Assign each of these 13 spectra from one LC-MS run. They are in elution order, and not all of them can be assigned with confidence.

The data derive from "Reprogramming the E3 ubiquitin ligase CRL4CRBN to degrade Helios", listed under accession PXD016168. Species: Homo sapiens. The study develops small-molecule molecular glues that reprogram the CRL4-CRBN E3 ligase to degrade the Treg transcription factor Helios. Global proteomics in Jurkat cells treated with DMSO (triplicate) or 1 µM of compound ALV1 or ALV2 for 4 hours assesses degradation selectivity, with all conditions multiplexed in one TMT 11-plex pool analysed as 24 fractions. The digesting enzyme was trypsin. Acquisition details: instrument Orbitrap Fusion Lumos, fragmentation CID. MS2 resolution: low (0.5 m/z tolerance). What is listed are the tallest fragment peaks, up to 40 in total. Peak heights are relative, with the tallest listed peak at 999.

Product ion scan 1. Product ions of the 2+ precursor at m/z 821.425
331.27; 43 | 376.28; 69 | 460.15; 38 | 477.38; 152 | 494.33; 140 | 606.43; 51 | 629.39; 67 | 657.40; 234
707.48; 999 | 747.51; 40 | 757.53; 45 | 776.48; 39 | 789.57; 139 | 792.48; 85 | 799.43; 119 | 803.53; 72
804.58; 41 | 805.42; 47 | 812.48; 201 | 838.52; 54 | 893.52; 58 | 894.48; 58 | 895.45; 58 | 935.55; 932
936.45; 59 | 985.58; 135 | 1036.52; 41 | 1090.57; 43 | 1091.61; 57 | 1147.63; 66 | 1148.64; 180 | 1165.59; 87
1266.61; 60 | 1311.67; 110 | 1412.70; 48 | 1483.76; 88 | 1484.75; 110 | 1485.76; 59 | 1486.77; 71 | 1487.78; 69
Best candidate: [TMT6plex]-TYYYN[Deamidated]TETK[TMT6plex]
ID confidence: 99%
Mods: a TMT 6/10/11-plex tag on the N-terminus, deamidation on N5 and a TMT 6/10/11-plex tag on K9; Monoisotopic mass: 1640.8339 Da; Matched intensity: 74%; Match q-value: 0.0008; Protein: Pre-mRNA-processing factor 40 homolog A (PRPF40A, O75400)
Ion assignments: b1 at 331.27 | y1 at 376.28 | y2 at 477.38 | b2 at 494.33 | y3 at 606.43 | a3 at 629.39 | b3 at 657.40 | y4 at 707.48 | a4 at 792.48 | y5-NH3 at 805.42 | precursor-H2O++ at 812.48 | b5 at 935.55 | b5 isotope at 936.45 | y6 at 985.58 | b6 at 1036.52 | b7-H2O at 1147.63 | y7 at 1148.64 | b7 at 1165.59 | b8 at 1266.61 | y8 at 1311.67

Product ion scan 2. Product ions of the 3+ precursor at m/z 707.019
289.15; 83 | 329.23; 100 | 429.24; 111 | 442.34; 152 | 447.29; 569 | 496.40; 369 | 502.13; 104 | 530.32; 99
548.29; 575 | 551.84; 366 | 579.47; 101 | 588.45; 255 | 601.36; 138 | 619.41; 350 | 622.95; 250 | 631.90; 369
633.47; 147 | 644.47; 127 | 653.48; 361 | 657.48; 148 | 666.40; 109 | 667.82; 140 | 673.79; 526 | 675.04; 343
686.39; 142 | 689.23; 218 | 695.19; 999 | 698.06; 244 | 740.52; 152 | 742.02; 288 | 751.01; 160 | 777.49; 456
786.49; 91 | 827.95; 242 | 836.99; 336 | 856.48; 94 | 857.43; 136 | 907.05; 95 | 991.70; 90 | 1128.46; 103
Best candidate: [TMT6plex]-VLGQLHGGPSSC[Trioxidation]SATGTNR
ID confidence: 90%
Mods: a TMT 6/10/11-plex tag on the N-terminus and trioxidation on C12; Monoisotopic mass: 2118.0327 Da; Matched intensity: 59%; Protein: Protease 1 (P15636)
Ion assignments: y2 at 289.15 | b1 at 329.23 | y4-H2O or y8++ at 429.24 | b2 at 442.34 | y4 at 447.29 | b8++ at 496.40 | y5-H2O at 530.32 | y5 at 548.29 | b10-H2O++ at 579.47 | b10++ at 588.45 | y6-H2O at 601.36 | y6 at 619.41 | b11-H2O++ at 622.95 | b11++ at 631.90 | b5 at 740.52 | b13-H2O++ at 742.02 | b13++ at 751.01 | b14-H2O++ at 777.49 | b14++ at 786.49 | b15-H2O++ at 827.95 | b15++ at 836.99 | b16-H2O++ at 856.48 | y8 at 857.43 | b17-H2O++ at 907.05 | b8 at 991.70 | y11 at 1128.46

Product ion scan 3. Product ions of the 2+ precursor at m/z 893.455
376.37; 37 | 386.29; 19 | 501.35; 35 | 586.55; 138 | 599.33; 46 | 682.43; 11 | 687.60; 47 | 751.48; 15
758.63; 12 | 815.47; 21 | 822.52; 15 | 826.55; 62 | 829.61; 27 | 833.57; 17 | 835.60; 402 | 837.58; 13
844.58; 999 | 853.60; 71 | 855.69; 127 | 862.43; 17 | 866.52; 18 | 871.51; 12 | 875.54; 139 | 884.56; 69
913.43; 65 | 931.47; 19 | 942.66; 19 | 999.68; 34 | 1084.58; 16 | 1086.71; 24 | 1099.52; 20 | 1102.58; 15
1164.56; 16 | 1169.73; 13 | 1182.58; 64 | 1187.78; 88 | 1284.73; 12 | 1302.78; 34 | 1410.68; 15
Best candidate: [TMT6plex]-SS[Phospho]DTSGSPATPLK[TMT6plex]
ID confidence: 55%
Not ruled out: [TMT6plex]-S[Phospho]SDTSGSPATPLK[TMT6plex] (confidence 45%)
The peaks do not settle the modification site.
Protein: Amyloid beta A4 precursor protein-binding family B member 1-interacting protein (APBB1IP, Q7Z5R6)
Ion assignments under the best match: y1 at 376.37 | b2-H3PO4 at 386.29 | b3-H3PO4 at 501.35 | y3 at 586.55 | b3 at 599.33 | y4 at 687.60 | y5 at 758.63 | b6-H2O at 826.55 | b7-H3PO4 at 833.57 | y6-H2O at 837.58 | precursor-H3PO4++ at 844.58 | y6 at 855.69 | precursor-H2O++ at 884.56 | b7-H2O at 913.43 | b7 at 931.47 | y8 at 999.68 | y9 at 1086.71 | b9 at 1099.52 | b10-H3PO4 at 1102.58 | y10-H2O at 1169.73 | b10-H2O at 1182.58 | y10 at 1187.78 | y11 at 1302.78 | b12 at 1410.68

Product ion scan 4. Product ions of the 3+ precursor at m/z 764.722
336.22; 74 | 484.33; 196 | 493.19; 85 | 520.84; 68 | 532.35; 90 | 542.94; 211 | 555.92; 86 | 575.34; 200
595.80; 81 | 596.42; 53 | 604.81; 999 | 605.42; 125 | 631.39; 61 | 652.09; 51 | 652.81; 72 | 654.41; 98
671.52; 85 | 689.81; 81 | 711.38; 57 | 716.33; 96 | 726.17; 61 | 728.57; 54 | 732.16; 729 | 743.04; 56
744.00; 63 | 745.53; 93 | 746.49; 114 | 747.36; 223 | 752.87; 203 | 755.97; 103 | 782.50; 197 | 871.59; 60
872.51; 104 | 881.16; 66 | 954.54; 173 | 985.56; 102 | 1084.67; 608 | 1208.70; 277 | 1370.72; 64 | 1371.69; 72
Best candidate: [TMT6plex]-SSQPSPTAVPASDS[Phospho]PPTK[TMT6plex]
ID confidence: 80%
Not ruled out: [TMT6plex]-SSQPSPTAVPAS[Phospho]DSPPTK[TMT6plex] (confidence 5%)
The peaks do not settle the modification site.
Protein: MAP7 domain-containing protein 1 (MAP7D1, Q3KQU3)
Ion assignments under the best match: y4++ at 336.22 | y7++ at 520.84 | b3 at 532.35 | b9++ at 542.94 | y9-H3PO4++ at 555.92 | y9-H2O++ at 595.80 | y9++ at 604.81 | y10++ at 654.41 | y4 at 671.52 | y11++ at 689.81 | b5 at 716.33 | precursor-H3PO4+++ at 732.16 | y15++ at 881.16 | b8 at 985.56 | b9 at 1084.67 | y9 at 1208.70

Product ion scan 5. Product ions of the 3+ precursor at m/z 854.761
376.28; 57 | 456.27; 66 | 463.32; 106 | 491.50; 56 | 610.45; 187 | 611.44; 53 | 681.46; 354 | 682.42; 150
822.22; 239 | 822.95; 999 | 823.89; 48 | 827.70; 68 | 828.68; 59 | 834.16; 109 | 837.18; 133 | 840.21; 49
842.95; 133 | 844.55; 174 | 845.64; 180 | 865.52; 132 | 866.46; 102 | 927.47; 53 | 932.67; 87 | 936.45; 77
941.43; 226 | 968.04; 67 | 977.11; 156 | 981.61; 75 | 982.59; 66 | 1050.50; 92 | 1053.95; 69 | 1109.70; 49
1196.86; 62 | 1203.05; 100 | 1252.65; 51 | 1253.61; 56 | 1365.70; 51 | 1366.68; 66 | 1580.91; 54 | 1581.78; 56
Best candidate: [TMT6plex]-DFN[Deamidated]GSDASTQLNTHYAFSK[TMT6plex]
ID confidence: 35%
Not ruled out: [TMT6plex]-DFNGSDASTQLNTHYAFSK[TMT6plex] at M+1 (confidence 25%); [TMT6plex]-DFNGSDASTQ[Deamidated]LNTHYAFSK[TMT6plex] (confidence 15%); [TMT6plex]-DFNGSDASTQLN[Deamidated]THYAFSK[TMT6plex] (confidence 10%)
The 1 Da shift has two readings: isotope or deamidation.
Protein: Ankyrin repeat domain-containing protein 12 (ANKRD12, Q6UB98)
Ion assignments under the best match: y1 at 376.28 | y2 at 463.32 | y6++ at 491.50 | y3 at 610.45 | y3 isotope at 611.44 | y4 at 681.46 | y4 isotope at 682.42 | y13-H2O++ at 840.21 | y5 at 844.55 | b15-H2O++ at 932.67 | b16-H2O++ at 968.04 | b16++ at 977.11 | y6 at 981.61 | b17++ at 1050.50 | y18++ at 1109.70 | y8 at 1196.86 | b10 at 1253.61 | b11 at 1366.68

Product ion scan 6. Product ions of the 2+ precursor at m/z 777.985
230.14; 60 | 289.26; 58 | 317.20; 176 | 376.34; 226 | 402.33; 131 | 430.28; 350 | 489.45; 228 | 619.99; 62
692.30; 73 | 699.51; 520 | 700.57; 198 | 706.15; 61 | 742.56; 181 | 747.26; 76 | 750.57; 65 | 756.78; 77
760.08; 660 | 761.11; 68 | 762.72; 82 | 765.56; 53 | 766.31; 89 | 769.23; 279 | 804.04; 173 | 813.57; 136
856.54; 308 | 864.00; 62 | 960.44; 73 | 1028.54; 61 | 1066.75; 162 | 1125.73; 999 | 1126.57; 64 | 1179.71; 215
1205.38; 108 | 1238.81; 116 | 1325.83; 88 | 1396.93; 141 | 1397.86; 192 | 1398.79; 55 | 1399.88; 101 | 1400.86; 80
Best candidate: [TMT6plex]-SLPSQNPILK[TMT6plex]
ID confidence: 99%
Mods: a TMT 6/10/11-plex tag on the N-terminus and a TMT 6/10/11-plex tag on K10; Monoisotopic mass: 1553.9547 Da; Matched intensity: 65%; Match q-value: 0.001; Protein: Serrate RNA effector molecule homolog (SRRT, Q9BXP5); Specificity: one end was not made by the enzyme
Ion assignments: a1 at 289.26 | b1 at 317.20 | y1 at 376.34 | a2 at 402.33 | b2 at 430.28 | y2 at 489.45 | y9++ at 619.99 | y4 at 699.51 | y4 isotope at 700.57 | b5 at 742.56 | precursor-H2O++ at 769.23 | y5 at 813.57 | b6 at 856.54 | y7 at 1028.54 | b8 at 1066.75 | y8 at 1125.73 | y8 isotope at 1126.57 | b9 at 1179.71 | y9 at 1238.81

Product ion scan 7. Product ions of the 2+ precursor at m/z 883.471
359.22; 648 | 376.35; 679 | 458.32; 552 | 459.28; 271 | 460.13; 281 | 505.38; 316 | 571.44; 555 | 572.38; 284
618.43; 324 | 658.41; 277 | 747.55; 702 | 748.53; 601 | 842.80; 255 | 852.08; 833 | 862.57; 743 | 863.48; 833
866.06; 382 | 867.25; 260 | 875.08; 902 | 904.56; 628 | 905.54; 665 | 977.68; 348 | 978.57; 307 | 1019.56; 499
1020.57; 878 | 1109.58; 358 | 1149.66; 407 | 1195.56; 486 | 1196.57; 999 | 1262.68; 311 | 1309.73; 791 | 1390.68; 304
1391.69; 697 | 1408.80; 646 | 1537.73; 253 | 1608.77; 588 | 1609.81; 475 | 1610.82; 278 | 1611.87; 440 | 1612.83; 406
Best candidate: [TMT6plex]-EVLSMDDEIQ[Deamidated]K[TMT6plex]
ID confidence: 95%
Mods: a TMT 6/10/11-plex tag on the N-terminus, deamidation on Q10 and a TMT 6/10/11-plex tag on K11; Monoisotopic mass: 1764.9221 Da; Matched intensity: 35%; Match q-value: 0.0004; Protein: Glutamine--fructose-6-phosphate aminotransferase [isomerizing] 1 (GFPT1, Q06210)
Ion assignments: b1 at 359.22 | y1 at 376.35 | b2 at 458.32 | y2 at 505.38 | b3 at 571.44 | y3 at 618.43 | b4 at 658.41 | y4 at 747.55 | y5 at 862.57 | b6 at 904.56 | y6 at 977.68 | b7 at 1019.56 | y8 at 1195.56 | b10 at 1390.68

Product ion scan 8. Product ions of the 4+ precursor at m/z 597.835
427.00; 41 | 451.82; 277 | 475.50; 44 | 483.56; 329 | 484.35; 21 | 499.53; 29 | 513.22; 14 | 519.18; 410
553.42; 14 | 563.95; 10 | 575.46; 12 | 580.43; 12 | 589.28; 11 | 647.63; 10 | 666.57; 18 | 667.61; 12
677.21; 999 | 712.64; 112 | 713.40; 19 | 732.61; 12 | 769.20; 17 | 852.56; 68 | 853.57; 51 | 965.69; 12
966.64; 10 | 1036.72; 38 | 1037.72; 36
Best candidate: [TMT6plex]-PLLIGELAPEEPSQDHGK[TMT6plex]
ID confidence: 90%
Mods: a TMT 6/10/11-plex tag on the N-terminus and a TMT 6/10/11-plex tag on K18; Monoisotopic mass: 2387.3102 Da; Matched intensity: 90%; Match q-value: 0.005; Protein: Acyl-CoA 6-desaturase (FADS2, O95864)
Ion assignments: b6++ at 427.00 | y10+++ at 451.82 | y11+++ at 475.50 | b7++ at 483.56 | y7++ at 499.53 | b8++ at 519.18 | b4 at 666.57 | y10++ at 677.21 | y11++ at 712.64 | b6 at 852.56 | b7 at 965.69 | b8 at 1036.72

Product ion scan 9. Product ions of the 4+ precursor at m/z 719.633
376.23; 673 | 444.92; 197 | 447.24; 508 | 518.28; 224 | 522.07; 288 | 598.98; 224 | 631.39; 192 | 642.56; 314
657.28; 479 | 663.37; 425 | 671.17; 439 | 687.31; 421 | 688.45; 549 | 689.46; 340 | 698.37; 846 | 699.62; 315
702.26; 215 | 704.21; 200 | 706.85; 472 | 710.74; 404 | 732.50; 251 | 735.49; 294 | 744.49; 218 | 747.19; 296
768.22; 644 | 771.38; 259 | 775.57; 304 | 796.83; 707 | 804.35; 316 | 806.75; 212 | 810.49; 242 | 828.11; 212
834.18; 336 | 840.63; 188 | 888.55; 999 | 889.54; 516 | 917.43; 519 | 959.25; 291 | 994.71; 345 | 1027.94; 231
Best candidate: [TMT6plex]-C[Carbamidomethyl]LQLGSPGPGPVAAGPGPASVSGLAAGSGR at M+1
ID confidence: 90%
Mods: a TMT 6/10/11-plex tag on the N-terminus and carbamidomethylation on C1; Monoisotopic mass: 2873.5021 Da; Matched intensity: 50%; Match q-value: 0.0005; Protein: Uncharacterized protein KIAA2013 (KIAA2013, Q8IYS2)
Ion assignments: y4 at 376.23 | b6++ at 444.92 | y5 at 447.24 | y6 at 518.28 | b8++ at 522.07 | b10++ at 598.98 | y7 or b3 at 631.39 | y15++ at 642.56 | y16++ at 671.17 | y8 at 688.45 | y17++ at 706.85 | b13++ at 732.50 | b4 at 744.49 | y9 at 775.57 | b15++ at 796.83 | b6 at 888.55 | b6 isotope at 889.54 | y22++ at 917.43

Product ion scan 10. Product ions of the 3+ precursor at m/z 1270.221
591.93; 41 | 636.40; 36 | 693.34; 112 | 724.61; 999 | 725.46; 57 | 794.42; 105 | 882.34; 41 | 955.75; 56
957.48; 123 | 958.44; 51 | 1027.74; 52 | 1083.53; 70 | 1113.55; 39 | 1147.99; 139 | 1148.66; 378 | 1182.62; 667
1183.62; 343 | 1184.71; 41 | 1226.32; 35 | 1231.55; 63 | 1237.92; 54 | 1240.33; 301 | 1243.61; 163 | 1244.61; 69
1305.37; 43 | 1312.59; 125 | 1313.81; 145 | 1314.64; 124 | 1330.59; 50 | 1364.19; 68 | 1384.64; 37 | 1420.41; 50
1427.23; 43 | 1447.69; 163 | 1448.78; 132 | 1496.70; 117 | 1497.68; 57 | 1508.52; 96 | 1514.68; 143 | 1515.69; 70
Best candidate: [TMT6plex]-QASTGS[Phospho]ELC[Carbamidomethyl]SPSPGSGSFGEEPPAPQYTGPFC[Carbamidomethyl]GR
ID confidence: 35%
Not ruled out: [TMT6plex]-QAS[Phospho]TGSELC[Carbamidomethyl]SPSPGSGSFGEEPPAPQYTGPFC[Carbamidomethyl]GR (confidence 30%); [TMT6plex]-QAST[Phospho]GSELC[Carbamidomethyl]SPSPGSGSFGEEPPAPQYTGPFC[Carbamidomethyl]GR (confidence 10%); [TMT6plex]-QASTGSELC[Carbamidomethyl]S[Phospho]PSPGSGSFGEEPPAPQYTGPFC[Carbamidomethyl]GR (confidence 10%)
The peaks do not settle the modification site.
Ion assignments under the best match: y10++ at 591.93 | y5 at 636.40 | y6 at 693.34 | y13++ at 724.61 | y7 at 794.42 | y17++ at 955.75 | y8 at 957.48 | y8 isotope at 958.44 | y19++ at 1027.74 | b8 at 1083.53 | y22++ at 1147.99 | y10 at 1182.62 | y10 isotope at 1183.62 | y24++ at 1240.33 | b9 at 1243.61 | b9 isotope at 1244.61 | b10-H2O at 1312.59 | b25-H3PO4++ at 1313.81 | b10 at 1330.59 | y27++ at 1420.41 | y13 at 1447.69 | y13 isotope at 1448.78 | b12-H2O at 1496.70 | b27++ at 1508.52 | b12 at 1514.68 | b12 isotope at 1515.69

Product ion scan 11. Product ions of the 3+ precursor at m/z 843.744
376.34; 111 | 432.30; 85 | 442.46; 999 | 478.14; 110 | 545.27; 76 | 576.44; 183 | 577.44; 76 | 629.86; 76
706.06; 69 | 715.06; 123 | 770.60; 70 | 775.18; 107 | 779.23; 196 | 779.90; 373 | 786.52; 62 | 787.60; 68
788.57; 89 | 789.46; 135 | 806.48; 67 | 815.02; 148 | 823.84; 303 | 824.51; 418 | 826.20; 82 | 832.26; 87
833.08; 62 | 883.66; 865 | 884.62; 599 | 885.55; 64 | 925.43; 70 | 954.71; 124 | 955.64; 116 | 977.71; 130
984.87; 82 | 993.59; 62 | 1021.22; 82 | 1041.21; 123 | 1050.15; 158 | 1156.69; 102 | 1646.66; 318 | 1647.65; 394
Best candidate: [TMT6plex]-AGS[Phospho]DGDIMDSSTEAPPISIK[TMT6plex]
ID confidence: 65%
Not ruled out: [TMT6plex]-AGSDGDIMDS[Phospho]STEAPPISIK[TMT6plex] (confidence 10%)
The peaks do not settle the modification site.
Ion assignments under the best match: y1 at 376.34 | y6++ at 442.46 | y7++ at 478.14 | y3 at 576.44 | y3 isotope at 577.44 | b10++ at 629.86 | b12-H2O++ at 715.06 | b14-H3PO4++ at 775.18 | b13-H2O++ at 779.23 | y5 at 786.52 | b13++ at 788.57 | b14-H2O++ at 815.02 | b14++ at 823.84 | y6 at 883.66 | y6 isotope at 884.62 | b7 at 925.43 | y7 at 954.71 | b17++ at 977.71 | b18++ at 1021.22 | b14 at 1646.66 | b14 isotope at 1647.65

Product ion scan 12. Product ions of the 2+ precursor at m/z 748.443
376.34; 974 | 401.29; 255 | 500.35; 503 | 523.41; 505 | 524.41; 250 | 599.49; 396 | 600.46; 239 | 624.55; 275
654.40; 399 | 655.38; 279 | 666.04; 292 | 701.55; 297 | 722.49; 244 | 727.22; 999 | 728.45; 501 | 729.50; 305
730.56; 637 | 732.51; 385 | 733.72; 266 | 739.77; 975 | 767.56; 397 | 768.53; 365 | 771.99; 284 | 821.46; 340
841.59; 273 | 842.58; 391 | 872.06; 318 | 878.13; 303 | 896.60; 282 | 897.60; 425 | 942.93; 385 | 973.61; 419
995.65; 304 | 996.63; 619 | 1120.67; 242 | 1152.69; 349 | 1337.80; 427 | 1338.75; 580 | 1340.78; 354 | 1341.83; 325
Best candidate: [TMT6plex]-NGVVELMFK[TMT6plex] at M+1
ID confidence: 99%
Mods: a TMT 6/10/11-plex tag on the N-terminus and a TMT 6/10/11-plex tag on K9; Monoisotopic mass: 1493.8682 Da; Matched intensity: 26%; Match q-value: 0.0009; Protein: Cytosolic carboxypeptidase 1 (AGTPBP1, Q9UPW5)
Ion assignments: y1 at 376.34 | b2 at 401.29 | b3 at 500.35 | y2 at 523.41 | b4 at 599.49 | y3 at 654.40 | y4 at 767.56 | b6 at 841.59 | y5 at 896.60 | y6 at 995.65

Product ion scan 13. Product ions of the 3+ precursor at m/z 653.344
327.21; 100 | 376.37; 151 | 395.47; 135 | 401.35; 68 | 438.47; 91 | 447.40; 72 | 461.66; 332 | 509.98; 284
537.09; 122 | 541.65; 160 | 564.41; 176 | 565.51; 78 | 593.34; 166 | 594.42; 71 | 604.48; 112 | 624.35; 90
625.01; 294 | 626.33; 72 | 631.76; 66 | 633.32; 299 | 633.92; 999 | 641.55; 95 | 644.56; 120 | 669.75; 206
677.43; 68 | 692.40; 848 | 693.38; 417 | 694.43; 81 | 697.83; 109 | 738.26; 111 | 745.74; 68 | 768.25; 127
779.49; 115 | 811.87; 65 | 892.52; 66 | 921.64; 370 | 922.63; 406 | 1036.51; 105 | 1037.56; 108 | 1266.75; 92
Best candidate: [TMT6plex]-SEM[Oxidation]VPSC[Carbamidomethyl]PFIYIIR at M+1
ID confidence: 99%
Mods: a TMT 6/10/11-plex tag on the N-terminus, oxidation on M3 and carbamidomethylation on C7; Monoisotopic mass: 1956.0052 Da; Matched intensity: 52%; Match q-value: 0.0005; Protein: Nuclear pore complex protein Nup85 (NUP85, Q9BW27)
Ion assignments: b5++ at 395.47 | y3 at 401.35 | y7++ at 461.66 | b7-H2O++ at 509.98 | y8++ at 541.65 | y4 at 564.41 | y4 isotope at 565.51 | b3 at 593.34 | b3 isotope at 594.42 | y10-H2O++ at 624.35 | b9-H2O++ at 631.76 | y10++ at 633.32 | y5 at 677.43 | b4 at 692.40 | b4 isotope at 693.38 | b10++ at 697.83 | y13-H2O++ at 811.87 | y7 at 921.64 | b7 at 1036.51